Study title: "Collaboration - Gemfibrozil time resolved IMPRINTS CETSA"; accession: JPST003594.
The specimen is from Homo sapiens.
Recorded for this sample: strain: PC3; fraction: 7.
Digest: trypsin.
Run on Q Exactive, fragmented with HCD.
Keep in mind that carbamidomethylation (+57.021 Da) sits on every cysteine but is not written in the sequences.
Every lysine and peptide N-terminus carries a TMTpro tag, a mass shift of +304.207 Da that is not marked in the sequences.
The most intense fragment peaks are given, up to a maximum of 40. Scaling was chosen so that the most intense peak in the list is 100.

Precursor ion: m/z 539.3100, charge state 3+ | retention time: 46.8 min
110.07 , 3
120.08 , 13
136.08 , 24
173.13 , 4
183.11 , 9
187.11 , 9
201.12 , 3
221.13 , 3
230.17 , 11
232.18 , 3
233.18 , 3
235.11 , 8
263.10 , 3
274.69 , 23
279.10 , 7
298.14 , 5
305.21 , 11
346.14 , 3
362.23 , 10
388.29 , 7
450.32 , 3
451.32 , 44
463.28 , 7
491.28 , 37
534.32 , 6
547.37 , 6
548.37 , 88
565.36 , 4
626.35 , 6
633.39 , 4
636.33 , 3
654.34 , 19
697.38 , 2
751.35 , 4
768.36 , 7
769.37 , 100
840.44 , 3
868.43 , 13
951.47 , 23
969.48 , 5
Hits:
1) GEYDVTVPK	99%
Mods: only the fixed ones; Formula: C61[13C]14H120N12[15N]4O22; Theoretical neutral mass: 1614.9114 Da; Explained intensity: 81%; Protein's organism: Homo sapiens; Stretches of unproven order: none
Ion assignments:
mz,ion
769.37,b4
548.37,y2
451.32,y1
491.28,b2
136.08,imm Y
951.47,b6-H2O
274.69,y2(2+)
654.34,b3
868.43,b5
305.21,whole tag
362.23,b1
183.11,int. VT-H2O
279.10,int. YD
463.28,a2
626.35,a3
969.48,b6
173.13,int. VT-CO
751.35,b4-H2O
201.12,int. VT
840.44,a5
636.33,b3-H2O